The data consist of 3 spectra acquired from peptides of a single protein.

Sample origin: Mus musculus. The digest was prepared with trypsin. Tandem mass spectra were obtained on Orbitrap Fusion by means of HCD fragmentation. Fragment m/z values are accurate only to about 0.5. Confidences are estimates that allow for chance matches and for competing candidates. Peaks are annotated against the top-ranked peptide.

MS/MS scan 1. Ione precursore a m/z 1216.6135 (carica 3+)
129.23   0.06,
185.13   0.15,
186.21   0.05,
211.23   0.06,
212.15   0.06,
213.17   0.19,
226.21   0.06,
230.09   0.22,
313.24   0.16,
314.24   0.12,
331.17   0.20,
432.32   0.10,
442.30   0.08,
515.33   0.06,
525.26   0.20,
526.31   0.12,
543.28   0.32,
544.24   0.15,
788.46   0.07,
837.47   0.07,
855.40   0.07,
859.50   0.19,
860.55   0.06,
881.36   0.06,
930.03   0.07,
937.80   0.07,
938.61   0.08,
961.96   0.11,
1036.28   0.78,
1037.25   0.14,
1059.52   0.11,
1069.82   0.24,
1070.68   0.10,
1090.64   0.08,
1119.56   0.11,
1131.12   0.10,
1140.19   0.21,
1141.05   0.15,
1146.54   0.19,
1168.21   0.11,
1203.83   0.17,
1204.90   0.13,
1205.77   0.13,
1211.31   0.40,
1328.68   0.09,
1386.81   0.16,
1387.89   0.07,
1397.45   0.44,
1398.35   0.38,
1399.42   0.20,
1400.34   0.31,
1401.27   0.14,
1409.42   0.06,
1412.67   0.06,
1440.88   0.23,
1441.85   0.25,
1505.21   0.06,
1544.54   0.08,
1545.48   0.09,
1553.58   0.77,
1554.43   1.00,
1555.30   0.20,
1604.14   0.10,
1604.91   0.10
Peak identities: 1036.28 -> y29+++ or y20-H2O++, 1553.58 -> y29++, 1397.45 -> y26++, 543.28 -> b5+, 1069.82 -> y30+++, 1440.88 -> y27++, 525.26 -> b5-H2O+, 213.17 -> b2+, 859.50 -> y8+, 1386.81 -> y13+, 185.13 -> a2+, 544.24 -> b5+ isotope, 1059.52 -> y10+, 1604.14 -> y30++, 432.32 -> y3+, 442.30 -> b4+, 937.80 -> y18++, 788.46 -> y7+, 855.40 -> b8+, 1387.89 -> y13+ isotope, 1412.67 -> b13+, 881.36 -> y17++, 860.55 -> y8+ isotope, 129.23 -> y1-H2O+, 1505.21 -> y28++, 515.33 -> a5+
Match: IVTQTPQSPSQNMFTINSETGDIVTVAAGLDREK 0.99

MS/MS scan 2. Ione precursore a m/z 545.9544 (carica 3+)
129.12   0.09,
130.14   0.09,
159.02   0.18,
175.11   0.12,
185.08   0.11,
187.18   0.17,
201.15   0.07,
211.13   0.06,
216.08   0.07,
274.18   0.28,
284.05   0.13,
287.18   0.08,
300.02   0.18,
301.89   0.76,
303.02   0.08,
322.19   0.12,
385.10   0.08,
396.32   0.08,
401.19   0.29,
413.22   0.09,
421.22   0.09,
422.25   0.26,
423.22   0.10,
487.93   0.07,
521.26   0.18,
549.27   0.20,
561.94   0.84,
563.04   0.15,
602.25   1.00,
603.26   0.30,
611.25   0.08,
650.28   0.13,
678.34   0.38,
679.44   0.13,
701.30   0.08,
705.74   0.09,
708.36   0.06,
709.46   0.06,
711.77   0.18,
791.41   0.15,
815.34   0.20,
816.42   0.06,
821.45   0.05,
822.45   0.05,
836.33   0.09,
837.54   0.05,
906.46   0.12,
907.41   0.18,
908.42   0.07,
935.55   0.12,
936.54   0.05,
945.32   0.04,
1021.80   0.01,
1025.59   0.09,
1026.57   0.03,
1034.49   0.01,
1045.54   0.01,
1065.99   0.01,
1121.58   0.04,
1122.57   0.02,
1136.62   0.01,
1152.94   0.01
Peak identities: 602.25 -> y5+, 561.94 -> y10++, 301.89 -> y5++, 603.26 -> y5+ isotope, 401.19 -> b3+, 274.18 -> a2+, 815.34 -> y7+, 159.02 -> immonium W, 284.05 -> b2-H2O+, 935.55 -> b8+, 175.11 -> y1+, 1025.59 -> y9+, 701.30 -> y6+, 611.25 -> b5+, 201.15 -> b3++, 708.36 -> b6+, 816.42 -> y7+ isotope, 821.45 -> b7+, 936.54 -> b8+ isotope, 1026.57 -> y9+ isotope, 1034.49 -> b9+
Match: DWVIPPINVPENSR 0.99

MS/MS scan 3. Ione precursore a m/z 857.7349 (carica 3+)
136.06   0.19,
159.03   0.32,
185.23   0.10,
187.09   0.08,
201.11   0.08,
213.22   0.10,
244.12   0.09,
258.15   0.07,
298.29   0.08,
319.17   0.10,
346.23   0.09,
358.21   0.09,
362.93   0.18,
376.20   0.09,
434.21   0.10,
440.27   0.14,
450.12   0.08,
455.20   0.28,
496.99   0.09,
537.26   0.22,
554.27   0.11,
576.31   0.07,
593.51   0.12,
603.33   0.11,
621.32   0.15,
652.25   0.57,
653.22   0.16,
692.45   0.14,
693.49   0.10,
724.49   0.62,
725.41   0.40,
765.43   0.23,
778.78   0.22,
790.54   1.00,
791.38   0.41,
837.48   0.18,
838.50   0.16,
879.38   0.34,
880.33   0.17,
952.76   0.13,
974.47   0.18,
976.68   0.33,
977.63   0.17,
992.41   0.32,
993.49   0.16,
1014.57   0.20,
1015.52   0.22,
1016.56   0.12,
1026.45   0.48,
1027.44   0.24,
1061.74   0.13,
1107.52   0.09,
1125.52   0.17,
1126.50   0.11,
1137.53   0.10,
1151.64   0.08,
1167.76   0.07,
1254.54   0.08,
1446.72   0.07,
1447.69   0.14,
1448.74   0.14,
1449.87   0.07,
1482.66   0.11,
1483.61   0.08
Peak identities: 790.54 -> y14++, 652.25 -> y6+, 1026.45 -> y9+, 879.38 -> y8+, 992.41 -> b10+, 1027.44 -> y9+ isotope, 765.43 -> y7+, 537.26 -> y5+, 136.06 -> immonium Y, 974.47 -> b10-H2O+, 880.33 -> y8+ isotope, 1125.52 -> y10+, 653.22 -> y6+ isotope, 993.49 -> b10+ isotope, 621.32 -> b6+, 440.27 -> y8++, 1061.74 -> b20++, 1126.50 -> y10+ isotope, 1482.66 -> y13+, 603.33 -> b6-H2O+, 319.17 -> y3+, 346.23 -> b3-H2O+, 1107.52 -> y10-H2O+, 450.12 -> y4+, 1483.61 -> y13+ isotope, 1254.54 -> y11+, 1446.72 -> b14+
Match: YSITGVGADQPPMEVFNIDSMSGR 0.99

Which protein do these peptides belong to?
Cadherin-4 (Cdh4, P39038).

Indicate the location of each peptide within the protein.
DWVIPPINVPENSR (167-180), YSITGVGADQPPMEVFNIDSMSGR (202-225), IVTQTPQSPSQNMFTINSETGDIVTVAAGLDREK (315-348).

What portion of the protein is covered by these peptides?
The peptides cover 72 of the 913 residues, i.e. 8%.